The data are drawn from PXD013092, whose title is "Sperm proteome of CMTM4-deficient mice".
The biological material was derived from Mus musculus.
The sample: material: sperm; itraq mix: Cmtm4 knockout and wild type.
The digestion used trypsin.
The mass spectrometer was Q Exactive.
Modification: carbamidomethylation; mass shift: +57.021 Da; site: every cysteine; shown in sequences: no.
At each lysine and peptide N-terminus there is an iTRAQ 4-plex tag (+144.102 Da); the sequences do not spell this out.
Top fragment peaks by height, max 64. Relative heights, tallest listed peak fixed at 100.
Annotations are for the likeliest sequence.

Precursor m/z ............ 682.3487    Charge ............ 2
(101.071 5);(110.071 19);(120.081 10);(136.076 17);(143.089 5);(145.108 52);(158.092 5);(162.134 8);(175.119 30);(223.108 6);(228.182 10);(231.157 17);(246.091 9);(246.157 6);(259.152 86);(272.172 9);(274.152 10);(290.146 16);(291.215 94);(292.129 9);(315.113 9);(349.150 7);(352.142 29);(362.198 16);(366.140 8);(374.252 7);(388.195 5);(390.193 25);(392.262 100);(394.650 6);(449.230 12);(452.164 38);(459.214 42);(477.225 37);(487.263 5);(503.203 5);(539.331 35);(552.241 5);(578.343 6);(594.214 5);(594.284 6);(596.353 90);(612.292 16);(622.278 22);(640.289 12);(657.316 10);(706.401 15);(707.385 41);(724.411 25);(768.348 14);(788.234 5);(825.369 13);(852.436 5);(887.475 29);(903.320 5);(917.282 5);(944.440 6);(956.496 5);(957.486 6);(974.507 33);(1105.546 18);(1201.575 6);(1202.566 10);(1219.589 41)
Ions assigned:
- 392.26: y2
- 291.22: y1
- 596.35: y4
- 259.15: b1
- 145.11: cleaved tag
- 459.21: b3-H2O
- 707.39: y5-NH3
- 477.23: b3
- 539.33: y3
- 974.51: y7
- 887.48: y6
- 390.19: b2
- 724.41: y5
- 622.28: b4-H2O
- 1105.55: y8
- 231.16: a1
- 136.08: Imm-Y
- 612.29: a4
- 362.20: a2
- 706.40: y5-H2O
- 768.35: b5
- 825.37: b6
- 640.29: b4
- 449.23: a3
- 120.08: Imm-F
- 292.13: internal-YQ
- 374.25: y2-H2O
- 349.15: internal-YQG
- 957.49: y7-NH3
- 578.34: y4-H2O
- 101.07: Imm-Q
- 956.50: y7-H2O
Suggested sequence: NMSYQGFTK
Est. probability: 99%
Other candidates: none
PTMs: only the fixed ones
Molecular formula: C55[13C]6H94N14[15N]2O17S
Calculated mass: 1362.6846 Da
Mass error: -1.3 ppm
Intensity explained: 72%
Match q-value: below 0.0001
From protein: Leucine--tRNA ligase, cytoplasmic (Lars1, Q8BMJ2)
Position in protein: 335-343
Protein's organism: Mus musculus
Order not shown by the fragments: none